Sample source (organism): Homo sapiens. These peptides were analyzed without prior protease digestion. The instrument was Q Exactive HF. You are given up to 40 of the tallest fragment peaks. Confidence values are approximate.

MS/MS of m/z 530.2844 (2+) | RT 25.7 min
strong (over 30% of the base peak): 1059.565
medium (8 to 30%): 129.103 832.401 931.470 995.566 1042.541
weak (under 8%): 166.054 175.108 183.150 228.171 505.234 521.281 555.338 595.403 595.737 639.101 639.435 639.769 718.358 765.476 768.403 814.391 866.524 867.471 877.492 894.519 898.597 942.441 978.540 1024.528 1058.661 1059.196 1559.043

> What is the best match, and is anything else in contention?
KVNGRPLEM(ox)
Match confidence: 99%
Also possible: none found

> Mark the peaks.
mz,ion
166.05,y1
228.17,b2
505.23,y4
521.28,prec-H2O++
555.34,b5
718.36,y6
765.48,b7
768.40,y7-CH4SO
814.39,y7-H2O
832.40,y7
866.52,a8
867.47,y8-CH4SO
877.49,b8-NH3
894.52,b8
931.47,y8
1059.57,prec

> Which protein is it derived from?
Small ribosomal subunit protein uS9 (RPS16, P62249), residues 33 to 41.

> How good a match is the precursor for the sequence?
The calculated m/z comes out at 530.2844, for an error of 0.0 ppm.